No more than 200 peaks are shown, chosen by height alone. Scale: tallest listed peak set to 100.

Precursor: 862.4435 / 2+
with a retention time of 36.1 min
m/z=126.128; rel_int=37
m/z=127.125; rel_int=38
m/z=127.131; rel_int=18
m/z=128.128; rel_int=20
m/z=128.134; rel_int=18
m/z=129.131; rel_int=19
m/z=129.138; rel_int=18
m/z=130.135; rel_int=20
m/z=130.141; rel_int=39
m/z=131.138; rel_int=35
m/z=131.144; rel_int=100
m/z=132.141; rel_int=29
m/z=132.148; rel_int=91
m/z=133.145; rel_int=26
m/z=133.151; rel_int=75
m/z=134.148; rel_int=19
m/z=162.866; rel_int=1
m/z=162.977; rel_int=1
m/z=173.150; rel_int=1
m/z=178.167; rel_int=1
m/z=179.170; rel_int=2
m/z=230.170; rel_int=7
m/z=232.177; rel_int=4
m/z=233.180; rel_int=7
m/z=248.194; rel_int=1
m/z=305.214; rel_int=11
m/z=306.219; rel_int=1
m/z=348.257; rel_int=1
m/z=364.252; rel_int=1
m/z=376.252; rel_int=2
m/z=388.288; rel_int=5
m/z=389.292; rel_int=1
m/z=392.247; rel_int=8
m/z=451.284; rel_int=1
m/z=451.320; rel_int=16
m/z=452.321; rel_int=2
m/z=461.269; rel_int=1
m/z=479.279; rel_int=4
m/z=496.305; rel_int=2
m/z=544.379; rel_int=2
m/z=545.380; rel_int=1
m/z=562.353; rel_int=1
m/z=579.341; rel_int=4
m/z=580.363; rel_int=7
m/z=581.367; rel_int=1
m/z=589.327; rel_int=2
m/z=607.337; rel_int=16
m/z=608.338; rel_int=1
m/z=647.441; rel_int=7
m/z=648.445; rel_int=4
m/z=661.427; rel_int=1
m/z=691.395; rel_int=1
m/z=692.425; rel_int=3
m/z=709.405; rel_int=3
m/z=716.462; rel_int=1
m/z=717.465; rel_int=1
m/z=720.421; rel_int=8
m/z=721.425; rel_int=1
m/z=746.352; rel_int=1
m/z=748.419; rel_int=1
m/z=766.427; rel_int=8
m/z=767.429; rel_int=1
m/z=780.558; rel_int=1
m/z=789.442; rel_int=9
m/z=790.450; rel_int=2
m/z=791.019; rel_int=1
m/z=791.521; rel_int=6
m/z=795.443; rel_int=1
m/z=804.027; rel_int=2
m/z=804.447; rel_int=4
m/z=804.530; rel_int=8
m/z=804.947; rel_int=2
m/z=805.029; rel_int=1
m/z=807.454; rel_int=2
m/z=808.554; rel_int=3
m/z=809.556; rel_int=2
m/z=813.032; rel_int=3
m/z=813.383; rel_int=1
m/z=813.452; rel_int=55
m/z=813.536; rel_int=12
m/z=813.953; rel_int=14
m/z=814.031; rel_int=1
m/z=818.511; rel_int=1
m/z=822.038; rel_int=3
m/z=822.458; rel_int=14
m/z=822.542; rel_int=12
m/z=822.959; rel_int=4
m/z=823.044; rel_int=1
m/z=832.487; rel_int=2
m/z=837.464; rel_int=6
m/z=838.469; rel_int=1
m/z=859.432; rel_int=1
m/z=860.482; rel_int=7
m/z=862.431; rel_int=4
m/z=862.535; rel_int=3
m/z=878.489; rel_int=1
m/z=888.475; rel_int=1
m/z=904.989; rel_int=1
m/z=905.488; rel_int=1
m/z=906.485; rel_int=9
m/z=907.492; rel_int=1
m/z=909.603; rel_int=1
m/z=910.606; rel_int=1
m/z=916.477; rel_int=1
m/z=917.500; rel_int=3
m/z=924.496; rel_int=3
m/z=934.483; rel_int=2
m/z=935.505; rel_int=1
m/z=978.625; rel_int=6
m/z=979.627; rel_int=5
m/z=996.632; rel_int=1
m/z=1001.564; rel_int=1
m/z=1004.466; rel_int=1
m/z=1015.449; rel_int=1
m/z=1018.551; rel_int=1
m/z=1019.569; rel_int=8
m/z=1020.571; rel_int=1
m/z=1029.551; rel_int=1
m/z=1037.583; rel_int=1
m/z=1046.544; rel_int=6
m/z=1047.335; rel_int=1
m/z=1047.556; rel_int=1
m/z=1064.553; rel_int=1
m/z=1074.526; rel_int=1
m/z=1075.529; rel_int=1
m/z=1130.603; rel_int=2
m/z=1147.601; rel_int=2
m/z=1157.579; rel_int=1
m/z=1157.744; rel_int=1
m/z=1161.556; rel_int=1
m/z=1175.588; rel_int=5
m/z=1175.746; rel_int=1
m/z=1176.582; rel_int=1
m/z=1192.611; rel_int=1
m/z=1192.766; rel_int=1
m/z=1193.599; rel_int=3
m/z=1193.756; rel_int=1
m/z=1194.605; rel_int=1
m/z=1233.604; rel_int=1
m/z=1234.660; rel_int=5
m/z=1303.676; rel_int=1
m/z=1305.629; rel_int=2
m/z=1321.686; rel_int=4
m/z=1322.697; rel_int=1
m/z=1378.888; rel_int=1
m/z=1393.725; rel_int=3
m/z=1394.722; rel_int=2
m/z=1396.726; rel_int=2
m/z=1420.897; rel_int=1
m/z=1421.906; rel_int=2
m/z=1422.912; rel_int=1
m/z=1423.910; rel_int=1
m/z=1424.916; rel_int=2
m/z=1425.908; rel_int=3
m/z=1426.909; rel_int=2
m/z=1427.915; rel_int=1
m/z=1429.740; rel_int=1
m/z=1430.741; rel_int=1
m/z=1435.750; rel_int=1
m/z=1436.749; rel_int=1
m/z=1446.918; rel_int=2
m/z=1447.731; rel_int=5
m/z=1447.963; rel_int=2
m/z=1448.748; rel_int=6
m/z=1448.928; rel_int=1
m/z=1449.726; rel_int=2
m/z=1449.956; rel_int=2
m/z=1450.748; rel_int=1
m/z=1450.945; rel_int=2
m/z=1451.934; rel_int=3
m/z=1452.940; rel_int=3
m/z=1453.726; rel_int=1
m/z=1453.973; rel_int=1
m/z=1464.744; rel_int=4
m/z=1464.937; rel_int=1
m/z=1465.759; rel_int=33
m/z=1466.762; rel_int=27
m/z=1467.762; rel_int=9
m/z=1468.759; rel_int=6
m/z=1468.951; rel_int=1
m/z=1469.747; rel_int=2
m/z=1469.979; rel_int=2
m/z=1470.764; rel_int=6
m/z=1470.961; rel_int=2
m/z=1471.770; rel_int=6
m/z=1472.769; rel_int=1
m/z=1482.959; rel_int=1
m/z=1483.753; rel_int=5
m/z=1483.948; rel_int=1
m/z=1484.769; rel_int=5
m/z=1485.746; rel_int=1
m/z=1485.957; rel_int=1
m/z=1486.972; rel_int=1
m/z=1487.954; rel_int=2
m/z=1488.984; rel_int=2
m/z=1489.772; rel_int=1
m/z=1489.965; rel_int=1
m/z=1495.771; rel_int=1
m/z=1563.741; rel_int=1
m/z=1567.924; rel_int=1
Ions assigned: y1 +K(tmtpro) 451.32, y2 +E 580.36, y3 +E 709.41, y4 +G 766.43, y5 +A 837.46, y6 +S(ph) 1004.47, b1 +(tmtpro)-S 392.25, b2 +S 479.28, b3 +Q 607.34, b4 +I 720.42, y2-H2O 562.35, y3-H2O 691.40, y4-H2O 748.42, y6-H3PO4 906.49, y7-H3PO4 1019.57, y9-H3PO4 1234.66, b2-H2O 461.27, b3-H2O 589.33, b5-H3PO4 789.44, b6-H3PO4 860.48, b7-H3PO4 917.50, b8-H3PO4 1046.54, b9-H3PO4 1175.59, a1 364.25, a2 451.28, a3 579.34, a4 692.43, p-H3PO4++ 813.45, tag ion 305.21, reporter ion 126.13, reporter ion 127.13, reporter ion 127.13, reporter ion 128.13, reporter ion 128.13, reporter ion 129.13, reporter ion 129.14, reporter ion 130.14, reporter ion 130.14, reporter ion 131.14, reporter ion 131.14, reporter ion 132.14, reporter ion 132.15, reporter ion 133.15, reporter ion 133.15, reporter ion 134.15, tag ion 13C 306.22, y1 13C 452.32, y2 13C 581.37, b3 13C 608.34, b4 13C 721.43, y4 13C 767.43, b5-H3PO4 13C 790.45, p-H3PO4++ 13C 813.95, y5 13C 838.47, y6-H3PO4 13C 907.49, y7-H3PO4 13C 1020.57, b8-H3PO4 13C 1047.56, b9-H3PO4 13C 1176.58
Putative peptide: (tmtpro)-SSQIS(ph)AGEEK(tmtpro) - 99%
Modified residues: a TMTpro tag on the N-terminus, phosphorylation on S5 and a TMTpro tag on K10; Formula: C57[13C]14H121N14[15N]4O28P; Explained intensity: 69%; Backbone bonds with an ion: 9 of 9; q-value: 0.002; Taxon: Homo sapiens; Neutral mass: 1722.872 Da; Termini: one end was not made by the enzyme; Order not fixed by the main ion series: none

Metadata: Species of origin: Homo sapiens. Experimental condition: strain: HEC-50B; material: cells; time: 12 days culture; extract: phosphopeptides (Fe-NTA enrichment); mixed conditions: wild type and MAPK14 knockout, 2D monolayer and 3D spheroid; fraction: 2. The digesting enzyme was trypsin. Mass spectrometer: Orbitrap Exploris 480. Fragmentation method: HCD.